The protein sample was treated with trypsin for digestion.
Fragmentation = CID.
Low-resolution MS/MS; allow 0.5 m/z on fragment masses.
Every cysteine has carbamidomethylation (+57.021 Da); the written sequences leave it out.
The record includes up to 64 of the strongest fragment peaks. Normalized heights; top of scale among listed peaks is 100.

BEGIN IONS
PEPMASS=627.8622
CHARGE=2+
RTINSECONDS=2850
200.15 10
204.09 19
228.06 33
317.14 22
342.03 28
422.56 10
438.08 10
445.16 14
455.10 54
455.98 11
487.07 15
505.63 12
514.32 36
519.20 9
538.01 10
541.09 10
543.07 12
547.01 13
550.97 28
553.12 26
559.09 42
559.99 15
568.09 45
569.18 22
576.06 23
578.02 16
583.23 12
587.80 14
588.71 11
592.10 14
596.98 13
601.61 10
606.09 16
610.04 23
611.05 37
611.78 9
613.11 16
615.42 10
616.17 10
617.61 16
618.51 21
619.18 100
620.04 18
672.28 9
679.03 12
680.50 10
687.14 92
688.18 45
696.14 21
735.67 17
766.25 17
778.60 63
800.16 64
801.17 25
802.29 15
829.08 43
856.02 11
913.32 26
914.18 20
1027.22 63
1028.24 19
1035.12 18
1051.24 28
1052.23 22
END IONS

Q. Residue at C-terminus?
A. K = lysine.

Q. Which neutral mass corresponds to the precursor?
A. The m/z less the proton mass (1.00728), all multiplied by 2, is 1253.710 Da.

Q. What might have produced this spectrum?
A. NLNLIQNQLGK, probability 0.99

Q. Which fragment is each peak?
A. y2 (204.09), y3 (317.14), y4 (445.16), y5 (559.09), y6 (687.14), y7 (800.16), y8 (913.32), y9 (1027.22), y9 2+ (514.32), b2 (228.06), b3 (342.03), b4 (455.10), b5 (568.09), b6 (696.14), b9 (1051.24), b4-NH3 (438.08), parent-H2O 2+ (618.51), b4 isotope (455.98), y5 isotope (559.99), b5 isotope (569.18), y6 isotope (688.18), y7 isotope (801.17), y9 isotope (1028.24), b9 isotope (1052.23)

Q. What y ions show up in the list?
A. y2, y3, y4, y5, y6, y7, y8 and y9.